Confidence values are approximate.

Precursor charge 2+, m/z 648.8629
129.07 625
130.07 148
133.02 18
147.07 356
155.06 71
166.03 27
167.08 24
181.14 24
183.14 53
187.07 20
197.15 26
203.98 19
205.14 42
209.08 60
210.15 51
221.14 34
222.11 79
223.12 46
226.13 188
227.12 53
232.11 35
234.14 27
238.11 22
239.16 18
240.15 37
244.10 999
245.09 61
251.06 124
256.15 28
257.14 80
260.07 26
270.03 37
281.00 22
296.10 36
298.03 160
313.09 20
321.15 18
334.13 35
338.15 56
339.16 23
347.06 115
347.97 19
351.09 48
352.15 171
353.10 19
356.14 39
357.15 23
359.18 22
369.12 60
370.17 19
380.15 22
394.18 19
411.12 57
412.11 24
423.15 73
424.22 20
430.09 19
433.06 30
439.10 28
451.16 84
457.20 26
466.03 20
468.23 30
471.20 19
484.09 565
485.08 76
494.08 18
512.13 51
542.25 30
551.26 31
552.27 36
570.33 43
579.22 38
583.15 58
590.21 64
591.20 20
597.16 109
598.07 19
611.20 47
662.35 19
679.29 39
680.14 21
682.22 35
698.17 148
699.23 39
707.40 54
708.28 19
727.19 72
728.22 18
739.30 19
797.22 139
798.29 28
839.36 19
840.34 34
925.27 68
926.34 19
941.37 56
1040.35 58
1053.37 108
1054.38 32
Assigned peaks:
| m/z | ion |
|---|---|
| 129.07 | y1-H2O |
| 147.07 | y1 |
| 226.13 | y2-H2O |
| 240.15 | b2-NH3 |
| 244.10 | y2 |
| 257.14 | b2 |
| 338.15 | b3-H2O |
| 356.14 | b3 |
| 359.18 | y3 |
| 457.20 | b4 |
| 552.27 | b5-H2O |
| 570.33 | b5 |
| 590.21 | y5 |
| 591.20 | y5 M+1 |
| 707.40 | b6 |
| 708.28 | b6 M+1 |
| 727.19 | y6 |
| 728.22 | y6 M+1 |
| 840.34 | y7 |
| 941.37 | y8 |
| 1053.37 | b9 |
| 1054.38 | b9 M+1 |
Peptide call: KKVTLHC[Carbamidomethyl]ADPK 99%
Modifications: carbamidomethylation on C7; Formula: C56H97N17O16S; Monoisotopic mass: 1295.7020 Da; Error: +7.1 ppm; Intensity explained: 42%; Bond coverage: 8 of 10; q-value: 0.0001; Neutral mass: 1295.711 Da

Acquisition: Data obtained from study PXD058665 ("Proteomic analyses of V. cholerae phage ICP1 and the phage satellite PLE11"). Species listed for the study: Vibrio cholerae O1 biovar El Tor str. N16961 and Vibrio phage ICP1_2006_E. Sample details: strain: ICP1_2006_Dha_E deltaCRISPR deltacas2-3; material: purified ICP1 virions; genotype: PLE-negative host; treatment: infection with ICP1_2006_Dha_E deltaCRISPR deltacas2-3 at MOI 2.5. Digestion enzyme: trypsin. Instrument: Orbitrap Fusion Lumos, HCD. Fragment m/z values are accurate only to about 0.5.